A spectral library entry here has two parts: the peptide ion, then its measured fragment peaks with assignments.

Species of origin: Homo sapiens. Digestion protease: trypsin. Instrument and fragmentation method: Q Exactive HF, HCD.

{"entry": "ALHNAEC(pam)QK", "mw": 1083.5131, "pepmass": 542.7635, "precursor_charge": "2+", "peaks": [[900.402,19,"y7"],[883.373,4,"y7-NH3"],[810.356,4,"b7"],[774.312,3],[763.341,62,"y6"],[754.289,4],[746.316,11,"y6-NH3"],[649.298,25,"y5"],[636.310,11,"b6"],[626.234,3],[578.262,8,"y4"],[570.336,3],[534.253,8,"parent-NH3 2+"],[533.769,4],[528.280,5],[525.240,15],[524.254,5],[514.280,51],[512.734,5],[512.236,4],[507.253,12],[497.248,4],[482.190,7],[480.226,5],[479.892,7],[478.267,5],[470.225,9],[469.890,15],[452.190,6,"int. HNAE"],[450.704,100,"y7 2+"],[449.219,17,"y3"],[442.190,12,"y7-NH3 2+"],[436.230,6,"b4"],[431.237,7],[414.210,37],[329.194,22],[322.188,29,"b3"],[304.177,13,"b3-H2O"],[303.112,3,"int. C(pam)Q"],[301.188,4],[275.172,5,"y2"],[258.146,7,"y2-NH3"],[252.110,13,"int. HN"],[251.151,5,"int. LH"],[244.166,6],[240.133,5],[205.471,4],[186.088,3,"int. NA"],[185.129,4,"b2"],[175.119,9],[157.134,25,"a2"],[157.109,3],[147.113,19,"y1"],[147.059,7],[138.066,4],[130.086,10,"y1-NH3"],[129.102,38,"y1-H2O"],[112.087,4],[110.072,74,"immonium H"],[102.055,3,"immonium E"],[101.071,12,"immonium Q"],[86.097,15,"immonium L/I"],[84.081,19,"immonium K-NH3"],[84.045,8,"immonium E-H2O"]]}
How sure: 0.90